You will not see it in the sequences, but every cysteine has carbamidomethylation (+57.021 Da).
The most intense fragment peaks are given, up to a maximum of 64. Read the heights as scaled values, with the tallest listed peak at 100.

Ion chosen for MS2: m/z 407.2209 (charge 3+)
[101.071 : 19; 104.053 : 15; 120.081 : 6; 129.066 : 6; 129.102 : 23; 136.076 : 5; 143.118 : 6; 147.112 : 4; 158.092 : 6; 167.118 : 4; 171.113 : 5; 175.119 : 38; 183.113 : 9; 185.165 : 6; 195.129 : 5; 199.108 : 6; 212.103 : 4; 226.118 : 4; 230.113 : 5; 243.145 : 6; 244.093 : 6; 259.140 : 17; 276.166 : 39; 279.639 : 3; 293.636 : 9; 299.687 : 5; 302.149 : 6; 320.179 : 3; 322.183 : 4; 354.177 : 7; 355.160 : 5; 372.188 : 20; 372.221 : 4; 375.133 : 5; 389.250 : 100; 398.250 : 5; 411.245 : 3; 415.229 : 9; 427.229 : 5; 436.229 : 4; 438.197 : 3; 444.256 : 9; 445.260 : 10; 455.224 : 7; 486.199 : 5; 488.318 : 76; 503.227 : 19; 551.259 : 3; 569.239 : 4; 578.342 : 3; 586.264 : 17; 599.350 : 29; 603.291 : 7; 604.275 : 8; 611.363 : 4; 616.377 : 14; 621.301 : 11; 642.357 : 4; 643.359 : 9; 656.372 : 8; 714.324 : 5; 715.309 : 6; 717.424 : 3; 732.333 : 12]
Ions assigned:
* 175.119 = y1 +R
* 276.166 = y2 +T
* 389.250 = y3 +I
* 195.129 = y3²⁺
* 488.318 = y4 +V
* 616.377 = y5 +Q
* 717.424 = y6 +T
* 243.145 = b2 +KN
* 372.188 = b3 +E
* 503.227 = b4 +M
* 604.275 = b5 +T
* 732.333 = b6 +Q
* 158.092 = y1-NH3
* 259.140 = y2-NH3
* 372.221 = y3-NH3
* 599.350 = y5-NH3
* 299.687 = y5-H2O²⁺
* 226.118 = b2-NH3
* 354.177 = b3-H2O
* 355.160 = b3-NH3
* 486.199 = b4-NH3
* 586.264 = b5-H2O
* 293.636 = b5-H2O²⁺
* 714.324 = b6-H2O
* 715.309 = b6-NH3
* 212.103 = internal-TQ-H2O
* 230.113 = internal-TQ
* 244.093 = internal-NE
* 375.133 = internal-NEM
* 101.071 = Imm-Q
* 104.053 = Imm-M
Candidate: KNEMTQVITR
ID confidence: very strong, 99%
Could also be: -
Modifications: none; Elemental formula: C50H90N16O17S; Bonds covered: 8 of 9; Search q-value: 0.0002; Protein: Tripartite motif-containing protein 55 (TRIM55, Q9BYV6); Residues: 226-235; Protein's organism: Homo sapiens; Observed mass: 1218.641 Da; Order not fixed by the main ion series: K1-N2

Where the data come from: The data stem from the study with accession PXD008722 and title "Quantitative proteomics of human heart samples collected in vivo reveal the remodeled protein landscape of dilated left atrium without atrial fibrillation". The sample under study is from Homo sapiens. The proteins were cleaved with trypsin. Mass spectrometer: Q Exactive. Fragmentation method: HCD.